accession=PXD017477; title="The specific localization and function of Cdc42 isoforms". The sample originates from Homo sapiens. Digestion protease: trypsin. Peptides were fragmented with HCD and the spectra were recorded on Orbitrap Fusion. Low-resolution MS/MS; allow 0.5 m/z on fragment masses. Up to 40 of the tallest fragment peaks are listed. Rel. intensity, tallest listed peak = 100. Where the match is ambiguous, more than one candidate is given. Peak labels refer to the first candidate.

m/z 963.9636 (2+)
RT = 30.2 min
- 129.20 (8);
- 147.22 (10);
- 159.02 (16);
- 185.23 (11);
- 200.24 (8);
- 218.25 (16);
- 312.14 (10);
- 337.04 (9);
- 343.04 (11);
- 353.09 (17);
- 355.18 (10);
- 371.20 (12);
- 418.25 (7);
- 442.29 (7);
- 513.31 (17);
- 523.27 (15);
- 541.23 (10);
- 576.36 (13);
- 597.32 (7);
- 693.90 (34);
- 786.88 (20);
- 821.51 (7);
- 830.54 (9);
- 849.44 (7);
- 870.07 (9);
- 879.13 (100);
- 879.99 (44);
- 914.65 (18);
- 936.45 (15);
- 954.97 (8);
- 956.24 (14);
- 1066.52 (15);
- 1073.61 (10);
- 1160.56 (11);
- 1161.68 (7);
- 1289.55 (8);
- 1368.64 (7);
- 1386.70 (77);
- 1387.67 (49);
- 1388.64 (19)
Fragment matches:
ion	m/z
y1	147.22
y2	218.25
y4	418.25
y6	576.36
y9	849.44
y10	936.45
y11	1073.61
y12	1160.56
y13	1289.55
y14	1386.70
y14(2+)	693.90
y15(2+)	786.88
y16(2+)	830.54
y17(2+)	879.13
y18(2+)	914.65
b4	355.18
b5	541.23
y1-H2O	129.20
y2-H2O	200.24
y14-H2O	1368.64
y16-H2O(2+)	821.51
y17-H2O(2+)	870.07
b5-H2O	523.27
a5	513.31
precursor-H2O(2+)	954.97
immonium W	159.02
y12 isotope	1161.68
y14 isotope	1387.67
Interpretation: VAPSWPESHSSADSASLAK, confident, 99%
Modifications: none
Theoretical neutral mass: 1925.9119 Da
Explained intensity: 75%
Cleavages seen: 14 of 18
Protein: Lysine-specific demethylase 3B (KDM3B, Q7LBC6)
Protein positions: 670-688
Taxon: Homo sapiens
Residues whose order the peaks leave open: S11-D13, S14-A15, S16-L17